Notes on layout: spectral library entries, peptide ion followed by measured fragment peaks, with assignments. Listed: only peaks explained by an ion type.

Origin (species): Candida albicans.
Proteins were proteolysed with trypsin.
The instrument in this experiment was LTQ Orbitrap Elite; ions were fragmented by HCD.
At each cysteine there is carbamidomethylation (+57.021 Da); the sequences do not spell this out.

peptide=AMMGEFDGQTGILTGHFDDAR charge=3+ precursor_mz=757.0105
> 101.072(26) (imm Q)
> 102.056(21) (imm E)
> 104.054(56) (imm M)
> 110.072(48) (imm H)
> 120.082(100) (imm F)
> 175.091(88) (a2)
> 175.120(42) (y1)
> 203.086(54) (b2)
> 246.158(79) (y2)
> 318.113(33) (internal-MGE)
> 361.185(15) (y3)
> 760.344(17) (y6)
> 817.363(39) (y7)
> 918.411(41) (y8)
> 1031.498(47) (y9)
> 1201.604(28) (y11)
> 1302.644(24) (y12)
Certainty: very strong, 99%

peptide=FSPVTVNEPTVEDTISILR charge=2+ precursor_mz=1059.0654
> 120.082(38) (imm F)
> 175.120(22) (y1)
> 280.168(38) (internal-PVT-H2O)
> 284.161(10) (internal-SPV)
> 288.205(9) (y2)
> 298.178(27) (internal-PVT)
> 314.152(12) (b3-H2O)
> 332.165(8) (b3)
> 444.210(10) (internal-TVNE)
> 488.320(7) (y4)
> 514.270(13) (b5-H2O)
> 613.336(12) (b6-H2O)
> 622.340(9) (y11++)
> 640.335(10) (internal-PVTVNE)
> 702.458(17) (y6)
> 817.480(8) (y7)
> 946.511(12) (y8)
> 1146.624(10) (y10)
> 1243.698(100) (y11)
> 1372.740(23) (y12)
> 1486.782(57) (y13)
> 1585.840(20) (y14)
> 1686.917(27) (y15)
Certainty: very strong, 99%

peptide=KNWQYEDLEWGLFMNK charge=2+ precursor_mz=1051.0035
> 101.072(12) (imm Q)
> 101.108(14) (a1)
> 120.082(67) (imm F)
> 129.103(100) (y1-H2O)
> 130.087(19) (y1-NH3)
> 136.077(41) (imm Y)
> 147.114(36) (y1)
> 159.093(69) (imm W)
> 226.120(40) (b2-NH3)
> 243.146(15) (b2)
> 244.130(22) (y2-NH3)
> 261.158(59) (y2)
> 315.147(11) (internal-WQ)
> 318.183(14) (internal-GLF)
> 392.201(38) (y3)
> 429.232(17) (b3)
> 539.271(43) (y4)
> 540.264(28) (b4-NH3)
> 709.376(33) (y6)
> 895.453(24) (y7)
> 964.417(16) (b7)
> 1042.478(11) (precursor-NH3++)
> 1137.575(11) (y9)
> 1206.546(17) (b9)
> 1381.646(11) (y11)
> 1449.658(12) (b11)
> 1544.734(18) (y12)
> 1545.706(22) (b12-NH3)
Certainty: very strong, 99%

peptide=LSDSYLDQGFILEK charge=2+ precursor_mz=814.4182
> 102.056(18) (imm E)
> 120.082(80) (imm F)
> 129.103(42) (y1-H2O)
> 130.087(25) (y1-NH3)
> 136.076(100) (imm Y)
> 147.114(50) (y1)
> 173.130(37) (a2)
> 183.114(16) (b2-H2O)
> 201.125(100) (b2)
> 258.146(30) (y2-H2O)
> 272.089(17) (internal-SDS-H2O)
> 276.159(20) (y2)
> 290.100(17) (internal-SDS)
> 298.143(19) (b3-H2O)
> 316.153(16) (b3)
> 318.185(14) (internal-GFI)
> 389.242(37) (y3)
> 502.326(19) (y4)
> 706.418(22) (y6)
> 834.479(18) (y7)
> 949.502(49) (y8)
> 1062.593(42) (y9)
Certainty: very strong, 99%